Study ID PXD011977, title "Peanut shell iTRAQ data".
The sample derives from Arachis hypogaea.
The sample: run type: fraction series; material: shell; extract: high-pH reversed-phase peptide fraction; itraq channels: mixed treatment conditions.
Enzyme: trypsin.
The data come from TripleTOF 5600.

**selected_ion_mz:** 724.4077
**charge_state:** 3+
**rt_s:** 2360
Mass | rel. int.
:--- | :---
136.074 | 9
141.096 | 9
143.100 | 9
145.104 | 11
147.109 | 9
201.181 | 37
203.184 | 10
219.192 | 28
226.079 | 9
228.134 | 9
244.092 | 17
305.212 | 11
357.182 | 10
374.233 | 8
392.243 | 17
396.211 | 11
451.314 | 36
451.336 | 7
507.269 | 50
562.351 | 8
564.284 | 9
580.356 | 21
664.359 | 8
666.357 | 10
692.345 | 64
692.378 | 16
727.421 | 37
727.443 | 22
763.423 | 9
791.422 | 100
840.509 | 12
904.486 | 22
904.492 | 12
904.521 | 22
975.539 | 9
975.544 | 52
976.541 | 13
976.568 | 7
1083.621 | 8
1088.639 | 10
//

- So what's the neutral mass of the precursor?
  The m/z less the proton mass (1.00728), all multiplied by 3, is 2170.201 Da.

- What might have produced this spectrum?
  (itraq8)-SN(deam)GQVLAINEIFEK(itraq8)
Estimated confidence: 0.99
Alternative assignments: n/a

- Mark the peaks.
  226.079 is internal NE-H2O | 228.134 is internal QV | 244.092 is internal NE | 305.212 is cleaved tag | 392.243 is b1+ | 451.314 is y1+ | 507.269 is b2+ | 562.351 is y2-H2O+ | 564.284 is b3+ | 580.356 is y2+ | 692.345 is b4+ | 727.421 is y3+ | 763.423 is a5+ | 791.422 is b5+ | 840.509 is y4+ | 904.492 is b6+ | 975.539 is b7+ | 1088.639 is b8+